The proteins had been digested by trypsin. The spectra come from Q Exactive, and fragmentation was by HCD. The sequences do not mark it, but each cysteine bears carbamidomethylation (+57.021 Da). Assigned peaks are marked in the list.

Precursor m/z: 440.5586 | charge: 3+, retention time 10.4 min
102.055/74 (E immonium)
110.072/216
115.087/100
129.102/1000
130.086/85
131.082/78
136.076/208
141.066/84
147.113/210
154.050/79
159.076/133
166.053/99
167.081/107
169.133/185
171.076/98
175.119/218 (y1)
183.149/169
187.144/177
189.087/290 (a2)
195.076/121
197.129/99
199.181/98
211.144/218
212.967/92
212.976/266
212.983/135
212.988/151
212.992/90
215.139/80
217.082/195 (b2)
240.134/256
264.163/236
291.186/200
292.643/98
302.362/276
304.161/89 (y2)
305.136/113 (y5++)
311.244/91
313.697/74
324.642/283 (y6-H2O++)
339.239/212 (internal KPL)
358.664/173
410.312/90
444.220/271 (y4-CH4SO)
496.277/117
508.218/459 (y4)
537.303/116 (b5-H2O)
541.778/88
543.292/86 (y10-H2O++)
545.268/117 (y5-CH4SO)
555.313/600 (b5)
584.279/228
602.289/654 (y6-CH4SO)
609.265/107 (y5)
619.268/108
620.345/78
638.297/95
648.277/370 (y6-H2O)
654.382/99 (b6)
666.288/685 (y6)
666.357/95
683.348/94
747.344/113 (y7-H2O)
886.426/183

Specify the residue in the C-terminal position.
R, that is, arginine.

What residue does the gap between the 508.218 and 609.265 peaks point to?
Observed 101.047, residue mass 101.048, matched to threonine (T).

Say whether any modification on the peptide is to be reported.
Yes: oxidation on M10.

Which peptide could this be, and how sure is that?
#1 SEKPLVGTGM[+15.9949]ER (0.99)